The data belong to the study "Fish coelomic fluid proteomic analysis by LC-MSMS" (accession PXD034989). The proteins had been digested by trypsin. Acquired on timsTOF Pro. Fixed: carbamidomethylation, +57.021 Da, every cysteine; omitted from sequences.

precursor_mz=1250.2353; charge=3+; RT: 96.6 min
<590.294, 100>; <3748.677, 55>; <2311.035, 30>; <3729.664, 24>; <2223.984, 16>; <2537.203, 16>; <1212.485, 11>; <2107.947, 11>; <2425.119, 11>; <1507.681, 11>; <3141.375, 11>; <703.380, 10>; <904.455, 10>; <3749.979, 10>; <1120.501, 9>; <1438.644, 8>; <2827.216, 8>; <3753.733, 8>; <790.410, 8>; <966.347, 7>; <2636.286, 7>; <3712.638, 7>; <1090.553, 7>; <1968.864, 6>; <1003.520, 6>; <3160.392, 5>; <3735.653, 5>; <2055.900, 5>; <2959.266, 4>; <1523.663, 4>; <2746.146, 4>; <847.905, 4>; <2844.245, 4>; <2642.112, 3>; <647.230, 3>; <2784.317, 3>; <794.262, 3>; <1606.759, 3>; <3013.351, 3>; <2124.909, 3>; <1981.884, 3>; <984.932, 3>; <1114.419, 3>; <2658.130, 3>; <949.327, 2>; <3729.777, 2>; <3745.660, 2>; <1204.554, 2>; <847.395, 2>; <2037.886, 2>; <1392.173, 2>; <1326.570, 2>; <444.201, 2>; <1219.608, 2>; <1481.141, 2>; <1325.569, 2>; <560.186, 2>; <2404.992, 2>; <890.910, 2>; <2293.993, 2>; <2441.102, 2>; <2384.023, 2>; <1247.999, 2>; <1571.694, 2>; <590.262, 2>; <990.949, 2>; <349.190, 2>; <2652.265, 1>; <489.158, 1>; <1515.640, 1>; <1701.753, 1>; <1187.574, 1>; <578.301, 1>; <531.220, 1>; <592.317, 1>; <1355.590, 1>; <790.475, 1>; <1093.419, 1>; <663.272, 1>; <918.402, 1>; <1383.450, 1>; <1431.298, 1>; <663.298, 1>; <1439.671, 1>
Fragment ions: 590.294 y6, 3748.677 precursor, 2311.035 y22, 2223.984 b22-H2O, 2537.203 y24, 1212.485 b12, 1507.681 y14, 3141.375 b30-H2O, 703.380 y7, 904.455 y9, 1120.501 y21(2+), 1438.644 b14, 2827.216 b27-H2O, 790.410 y8, 966.347 b10, 2636.286 y25, 1090.553 y11, 1968.864 b19, 1003.520 y10, 2055.900 b20, 2959.266 b28, 2746.146 b26, 2642.112 b25-NH3, 647.230 b7, 794.262 b8, 1606.759 y15, 2124.909 b21-H2O, 949.327 b10-NH3, 847.395 y16(2+), 2037.886 b20-H2O, 1392.173 y26(2+), 1326.570 b13 13C, 1325.569 b13, 560.186 b6, 890.910 y17(2+), 2293.993 y22-NH3, 2384.023 b23-H2O, 990.949 y19(2+), 349.190 y3, 489.158 b5
Peptide call: GSDNDASM[Oxidation]TAFVLIAMQEASSVCEQSVNSLPGSMAK 0.99
Modifications: oxidation on M8
Molecular formula: C153H250N42O59S4
Calculated mass: 3747.6736 Da
Mass error: +2.8 ppm
Share of listed intensity explained: 72%
Bond coverage: 22 of 35
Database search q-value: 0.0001
Stretches of unproven order: G1-D5, T9-A10, M16-Q17, E18-A19, C23-Q25, P31-S33, M34-K36